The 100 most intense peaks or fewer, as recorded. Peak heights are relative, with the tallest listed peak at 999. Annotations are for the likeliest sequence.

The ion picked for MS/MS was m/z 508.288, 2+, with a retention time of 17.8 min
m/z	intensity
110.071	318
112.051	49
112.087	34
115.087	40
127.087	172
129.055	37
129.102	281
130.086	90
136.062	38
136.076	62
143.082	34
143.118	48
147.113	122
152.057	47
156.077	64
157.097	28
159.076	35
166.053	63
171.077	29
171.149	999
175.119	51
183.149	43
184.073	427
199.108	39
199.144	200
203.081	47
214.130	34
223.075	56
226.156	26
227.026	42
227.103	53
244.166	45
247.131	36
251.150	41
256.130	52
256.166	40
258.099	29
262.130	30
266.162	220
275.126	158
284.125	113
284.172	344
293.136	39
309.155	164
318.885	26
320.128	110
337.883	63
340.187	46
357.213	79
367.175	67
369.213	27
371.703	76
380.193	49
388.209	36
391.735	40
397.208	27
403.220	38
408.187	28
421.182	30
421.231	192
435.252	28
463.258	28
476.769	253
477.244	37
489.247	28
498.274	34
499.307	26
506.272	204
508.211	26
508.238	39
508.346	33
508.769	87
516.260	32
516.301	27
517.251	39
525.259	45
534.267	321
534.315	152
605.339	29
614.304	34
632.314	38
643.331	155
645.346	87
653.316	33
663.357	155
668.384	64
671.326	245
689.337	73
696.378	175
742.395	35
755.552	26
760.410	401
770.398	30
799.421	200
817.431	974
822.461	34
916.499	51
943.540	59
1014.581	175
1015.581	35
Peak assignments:
immonium H 110.071
y1-18 129.102
y1-17 130.086
y1 147.113
int VG 157.097
a2 171.149
int PE-28 199.108
b2 199.144
int PE 227.103
int HH-28 247.131
int LH 251.150
b3 256.166
y2-18 266.162
int HH 275.126
int GPE 284.125
y2 284.172
int PEL 340.187
y6-18(2+) 371.703
int ELH 380.193
int LHH 388.209
int GPEL 397.208
y3-18 403.220
y3 421.231
int PELH 477.244
y4-18 516.301
int ELHH 517.251
y4 534.315
int PELHH 614.304
y5-18 645.346
y5 663.357
y6-18 742.395
y6 760.410
y7-18 799.421
y7 817.431
y8 916.499
Top candidate: VVGPELHHK
Match confidence: 0.99
Molecular formula: C46H74N14O12
Calculated mass: 1014.5611 Da
Share of listed intensity explained: 55%
Bond coverage: 8 of 8
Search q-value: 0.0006
From protein: Plectin (PLEC, Q15149)
Protein positions: 2895-2903
Species: Homo sapiens

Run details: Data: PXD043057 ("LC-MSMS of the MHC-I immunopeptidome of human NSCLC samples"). The material is from Homo sapiens. Sample conditions: material: lung tumor tissue; clinical group: non-small cell lung carcinoma; extract: MHC class I immunoprecipitation (W6/32), eluted peptides. No digest: the peptides were measured without adding a protease. MS instrument: orbitrap.